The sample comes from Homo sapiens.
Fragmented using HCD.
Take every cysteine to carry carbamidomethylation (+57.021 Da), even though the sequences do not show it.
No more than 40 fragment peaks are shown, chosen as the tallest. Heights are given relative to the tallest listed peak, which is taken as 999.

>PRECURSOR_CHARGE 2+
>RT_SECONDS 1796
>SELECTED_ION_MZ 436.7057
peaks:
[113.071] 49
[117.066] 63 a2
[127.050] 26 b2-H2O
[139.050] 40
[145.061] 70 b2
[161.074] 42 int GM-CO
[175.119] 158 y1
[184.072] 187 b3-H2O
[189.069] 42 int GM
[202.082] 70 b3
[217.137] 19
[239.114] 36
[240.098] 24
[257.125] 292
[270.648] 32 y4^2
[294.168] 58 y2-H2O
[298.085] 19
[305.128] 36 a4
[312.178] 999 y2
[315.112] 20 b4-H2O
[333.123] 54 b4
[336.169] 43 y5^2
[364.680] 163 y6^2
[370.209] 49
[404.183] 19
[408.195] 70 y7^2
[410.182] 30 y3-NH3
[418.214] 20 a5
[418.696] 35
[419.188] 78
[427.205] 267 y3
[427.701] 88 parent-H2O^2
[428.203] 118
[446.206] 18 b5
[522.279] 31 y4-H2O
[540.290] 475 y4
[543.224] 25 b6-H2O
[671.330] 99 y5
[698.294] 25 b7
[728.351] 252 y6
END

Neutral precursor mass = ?
871.397 Da, obtained as 2 × (m/z − 1.00728).

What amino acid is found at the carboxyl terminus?
R = arginine.

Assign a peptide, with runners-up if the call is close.
GSGMLDHR [0.99]

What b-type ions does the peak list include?
b2, b3, b4, b5 and b7.

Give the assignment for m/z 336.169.
That's y5^2 at m/z 336.169, in other words the last 5 residues (MLDHR), charge 2+.